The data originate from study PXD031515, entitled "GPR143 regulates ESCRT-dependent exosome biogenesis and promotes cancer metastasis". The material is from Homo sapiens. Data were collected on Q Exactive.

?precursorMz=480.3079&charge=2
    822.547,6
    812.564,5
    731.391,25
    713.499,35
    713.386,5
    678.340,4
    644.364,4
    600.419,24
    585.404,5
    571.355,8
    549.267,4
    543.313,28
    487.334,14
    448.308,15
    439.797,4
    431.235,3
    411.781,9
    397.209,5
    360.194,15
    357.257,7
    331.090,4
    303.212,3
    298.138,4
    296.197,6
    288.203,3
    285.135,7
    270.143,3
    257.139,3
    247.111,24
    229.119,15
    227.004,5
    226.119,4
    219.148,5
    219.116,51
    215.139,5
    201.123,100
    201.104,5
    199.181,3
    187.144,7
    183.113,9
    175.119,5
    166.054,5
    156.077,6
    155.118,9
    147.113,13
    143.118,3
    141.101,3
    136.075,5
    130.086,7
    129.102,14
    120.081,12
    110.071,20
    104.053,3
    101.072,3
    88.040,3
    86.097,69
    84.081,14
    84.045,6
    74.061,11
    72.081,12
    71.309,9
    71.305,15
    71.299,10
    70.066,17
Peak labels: 147.113 y1 +K, 303.212 y2 +R, 487.334 y4 +AL, 600.419 y5 +I, 713.499 y6 +L, 357.257 y6 2+, 812.564 y7 +V, 247.111 b2 +M[Oxidation]V, 360.194 b3 +L, 129.102 y1-H2O, 130.086 y1-NH3, 183.113 b2-CH4SO, 296.197 b3-CH4SO, 219.116 a2, 448.308 parent-CH4SO 2+, 72.081 imm V, 84.081 imm K-NH3, 86.097 imm L/I, 104.053 imm M
Proposed peptide: M[Oxidation]VLIALRK (0.99)
Precursor mass error: +1.5 ppm
Share of listed intensity explained: 44%
Protein's organism: Homo sapiens
Observed mass: 958.601 Da
Order not shown by the fragments: A5-L6